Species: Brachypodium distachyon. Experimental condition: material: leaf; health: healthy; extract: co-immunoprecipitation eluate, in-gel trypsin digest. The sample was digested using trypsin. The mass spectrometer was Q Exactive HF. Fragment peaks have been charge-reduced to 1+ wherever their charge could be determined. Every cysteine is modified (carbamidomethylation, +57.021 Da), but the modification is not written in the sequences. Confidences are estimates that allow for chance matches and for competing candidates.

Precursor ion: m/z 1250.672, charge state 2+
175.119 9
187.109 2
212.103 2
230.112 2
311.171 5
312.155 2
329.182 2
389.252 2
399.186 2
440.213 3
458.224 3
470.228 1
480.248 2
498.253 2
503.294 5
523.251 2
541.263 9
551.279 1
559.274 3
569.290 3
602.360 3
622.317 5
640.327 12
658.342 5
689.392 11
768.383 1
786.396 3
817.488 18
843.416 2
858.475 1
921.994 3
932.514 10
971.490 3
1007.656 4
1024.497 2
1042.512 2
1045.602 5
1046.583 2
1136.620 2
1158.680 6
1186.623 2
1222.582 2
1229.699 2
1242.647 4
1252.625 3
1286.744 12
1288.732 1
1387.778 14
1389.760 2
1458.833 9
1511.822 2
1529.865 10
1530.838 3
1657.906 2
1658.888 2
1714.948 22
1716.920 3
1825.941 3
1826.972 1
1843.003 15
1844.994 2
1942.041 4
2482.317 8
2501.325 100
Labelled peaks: 175.119 = y1; 187.109 = int(SV); 212.103 = b3-H2O; 230.112 = b3; 311.171 = b4-H2O; 329.182 = b4; 389.252 = y3; 440.213 = b5-H2O; 458.224 = b5; 503.294 = y4; 541.263 = b6-H2O; 559.274 = b6; 602.360 = y5; 640.327 = b7-H2O; 658.342 = b7; 689.392 = y6; 768.383 = b8-H2O; 786.396 = b8; 817.488 = y7; 843.416 = b9; 921.994 = y18++; 932.514 = y8; 971.490 = b10; 1024.497 = b11-H2O; 1042.512 = b11; 1045.602 = y9; 1158.680 = y10; 1229.699 = y11; 1286.744 = y12; 1387.778 = y13; 1458.833 = y14; 1529.865 = y15; 1657.906 = y16; 1714.948 = y17; 1843.003 = y18; 1942.041 = y19
Interpretation: AASVETVQGQAATGALLDKSVNTIR
Estimated confidence: 99%
Modifications: none | Formula: C105H182N32O38 | Backbone bonds with an ion: 21 of 24 | From protein: transketolase (LOC100837200, I1H1V5) | Location: 66-90 | Species: Brachypodium distachyon | Specificity: one end was not made by the enzyme | Residues whose order the peaks leave open: A1-S3, T23-I24